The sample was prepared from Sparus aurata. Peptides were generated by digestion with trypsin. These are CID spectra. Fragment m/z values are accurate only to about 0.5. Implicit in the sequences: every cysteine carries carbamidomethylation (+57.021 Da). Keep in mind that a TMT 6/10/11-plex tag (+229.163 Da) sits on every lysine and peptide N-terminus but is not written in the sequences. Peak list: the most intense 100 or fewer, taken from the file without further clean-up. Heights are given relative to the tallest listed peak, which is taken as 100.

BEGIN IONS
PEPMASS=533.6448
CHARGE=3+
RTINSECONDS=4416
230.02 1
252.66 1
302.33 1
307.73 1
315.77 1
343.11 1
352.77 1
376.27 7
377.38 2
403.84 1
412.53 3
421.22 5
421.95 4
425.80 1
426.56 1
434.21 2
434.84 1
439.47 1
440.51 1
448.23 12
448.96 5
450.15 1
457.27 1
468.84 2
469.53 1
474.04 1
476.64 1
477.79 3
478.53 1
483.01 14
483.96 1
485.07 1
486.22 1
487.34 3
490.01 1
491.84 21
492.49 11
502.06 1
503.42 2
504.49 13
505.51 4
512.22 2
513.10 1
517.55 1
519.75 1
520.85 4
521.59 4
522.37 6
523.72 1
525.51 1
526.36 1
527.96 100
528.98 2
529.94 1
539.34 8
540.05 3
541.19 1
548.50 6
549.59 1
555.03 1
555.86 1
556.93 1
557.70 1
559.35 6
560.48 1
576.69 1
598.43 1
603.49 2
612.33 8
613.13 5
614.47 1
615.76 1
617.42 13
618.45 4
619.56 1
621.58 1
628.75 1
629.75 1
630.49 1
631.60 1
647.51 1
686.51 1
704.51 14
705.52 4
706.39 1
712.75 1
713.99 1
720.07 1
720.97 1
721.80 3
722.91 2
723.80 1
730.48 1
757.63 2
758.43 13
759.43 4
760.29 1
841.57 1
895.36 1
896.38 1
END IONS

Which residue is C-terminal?
Lysine (K).

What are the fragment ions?
376.27 → y1 +K
504.49 → y2 +Q
617.42 → y3 +L
704.51 → y4 +S
421.22 → y5++ +H
520.85 → y7++ +AQ
559.35 → b3 +LSE
758.43 → b5 +AQ
448.23 → b6++ +H
491.84 → b7++ +S
548.50 → b8++ +L
487.34 → y2-NH3
483.01 → b7-H2O++
539.34 → b8-H2O++
527.96 → precursor-H2O+++
377.38 → y1 isotope
505.51 → y2 isotope
560.48 → b3 isotope
618.45 → y3 isotope
705.52 → y4 isotope
759.43 → b5 isotope

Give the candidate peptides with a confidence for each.
LSEAQHSLQK
Confidence: 0.99
Also possible: none

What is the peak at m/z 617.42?
Identity of m/z 617.42: y3 - the last 3 residues (LQK), charge 1+.